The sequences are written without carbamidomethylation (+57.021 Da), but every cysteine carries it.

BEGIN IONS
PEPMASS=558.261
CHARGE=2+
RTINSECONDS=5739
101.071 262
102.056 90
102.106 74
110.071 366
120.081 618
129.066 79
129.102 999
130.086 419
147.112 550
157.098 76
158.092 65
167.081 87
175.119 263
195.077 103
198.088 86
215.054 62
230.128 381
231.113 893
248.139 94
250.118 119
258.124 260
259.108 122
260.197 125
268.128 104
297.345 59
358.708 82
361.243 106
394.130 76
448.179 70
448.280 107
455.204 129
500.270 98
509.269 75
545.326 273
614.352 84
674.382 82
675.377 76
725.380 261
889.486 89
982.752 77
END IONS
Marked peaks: 147.112 y1 +K | 260.197 y2 +L | 361.243 y3 +T | 448.280 y4 +S | 545.326 y5 +P | 129.102 y1-18 | 130.086 y1-17 | 614.352 y6-98 | 258.124 b2-18 | 259.108 b2-17 | 101.071 a1 | 248.139 a2 | 509.269 p-98^2 | 120.081 immonium F
Sequence: QFQS[Phospho]PSTLK
Estimated confidence: 0.99
Mods: phosphorylation on S4
Intensity explained: 51%
Bonds covered: 5 of 8
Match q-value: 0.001
Protein: Zinc finger and BTB domain-containing protein 38 (ZBTB38, Q8NAP3)
Observed mass: 1114.507 Da

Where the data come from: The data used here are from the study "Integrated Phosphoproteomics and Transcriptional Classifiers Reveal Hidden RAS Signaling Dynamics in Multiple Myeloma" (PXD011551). The sample was taken from Homo sapiens. Sample conditions: health: multiple myeloma; strain: MM.1S; extract: phosphopeptide enrichment (Fe3+-IMAC). The protease here was trypsin. Acquisition details: instrument Q Exactive Plus, fragmentation HCD.